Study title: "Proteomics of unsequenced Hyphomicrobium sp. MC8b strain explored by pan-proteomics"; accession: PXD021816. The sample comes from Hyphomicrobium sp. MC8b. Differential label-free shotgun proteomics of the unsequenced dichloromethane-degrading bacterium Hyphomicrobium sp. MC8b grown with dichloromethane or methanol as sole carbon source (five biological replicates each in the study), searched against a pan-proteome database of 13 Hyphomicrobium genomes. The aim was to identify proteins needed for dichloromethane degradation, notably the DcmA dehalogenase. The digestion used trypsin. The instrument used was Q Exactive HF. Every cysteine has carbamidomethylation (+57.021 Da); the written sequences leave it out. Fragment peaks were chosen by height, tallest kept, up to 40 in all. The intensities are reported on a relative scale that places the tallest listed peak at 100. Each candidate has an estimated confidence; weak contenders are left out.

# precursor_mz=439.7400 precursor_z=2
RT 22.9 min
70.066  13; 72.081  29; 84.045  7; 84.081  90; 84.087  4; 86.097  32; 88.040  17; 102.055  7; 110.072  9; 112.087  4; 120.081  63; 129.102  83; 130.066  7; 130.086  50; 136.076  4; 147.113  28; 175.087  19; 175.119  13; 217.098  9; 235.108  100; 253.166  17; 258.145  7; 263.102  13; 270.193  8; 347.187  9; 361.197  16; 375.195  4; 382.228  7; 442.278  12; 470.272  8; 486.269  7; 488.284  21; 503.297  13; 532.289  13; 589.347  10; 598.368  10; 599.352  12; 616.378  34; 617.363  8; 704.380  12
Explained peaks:
imm E-H2O	84.045
imm K-NH3	84.081
imm L/I	86.097
a1	88.040
imm E	102.055
imm R-NH3	112.087
imm F	120.081
y1-H2O	129.102
y1-NH3	130.086
y1	147.113
a2	235.108
y2-H2O	258.145
b2	263.102
internal-LR	270.193
y3	347.187
y6 2+	382.228
internal-LRAE	470.272
y4-NH3	486.269
y4	503.297
b4	532.289
y5-H2O	598.368
y5-NH3	599.352
y5	616.378
Proposed peptide: DFLRAEK, confident
Chemical formula: C39H63N11O12
Precursor mass error: -0.4 ppm
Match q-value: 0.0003
Precursor neutral mass: 877.465 Da
Order not shown by the fragments: A5-E6